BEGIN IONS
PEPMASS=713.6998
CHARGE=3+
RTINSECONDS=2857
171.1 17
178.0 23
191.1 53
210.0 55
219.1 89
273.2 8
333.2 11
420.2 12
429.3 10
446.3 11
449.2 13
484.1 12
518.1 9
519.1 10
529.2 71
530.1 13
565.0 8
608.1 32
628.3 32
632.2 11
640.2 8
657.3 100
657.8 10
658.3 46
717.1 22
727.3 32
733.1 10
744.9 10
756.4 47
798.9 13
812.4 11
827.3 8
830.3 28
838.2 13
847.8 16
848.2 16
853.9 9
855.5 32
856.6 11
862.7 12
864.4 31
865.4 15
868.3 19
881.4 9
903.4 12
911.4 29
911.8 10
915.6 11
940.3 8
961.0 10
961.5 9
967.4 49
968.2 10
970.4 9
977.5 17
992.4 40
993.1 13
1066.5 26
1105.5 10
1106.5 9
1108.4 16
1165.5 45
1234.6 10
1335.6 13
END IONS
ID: AFVPTC(cam)TEQIHVVPPC(cam)RK
Match probability: 99%
Calculated mass: 2138.0765 Da
Precursor mass error: +0.5 ppm
Share of listed intensity explained: 35%
Peak labels:
- 191.1: a2
- 219.1: b2
- 608.1: y15+++
- 640.2: y5-NH3
- 657.3: y5
- 756.4: y6
- 812.4: y13++
- 853.9: y14-H2O++
- 855.5: y7
- 856.6: y7 M+1
- 911.4: y15++
- 961.0: y16++
- 992.4: y8
- 1105.5: y9

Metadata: Protease: trypsin. For these spectra the fragmentation method was HCD. Fragment tolerance: 0.5 m/z.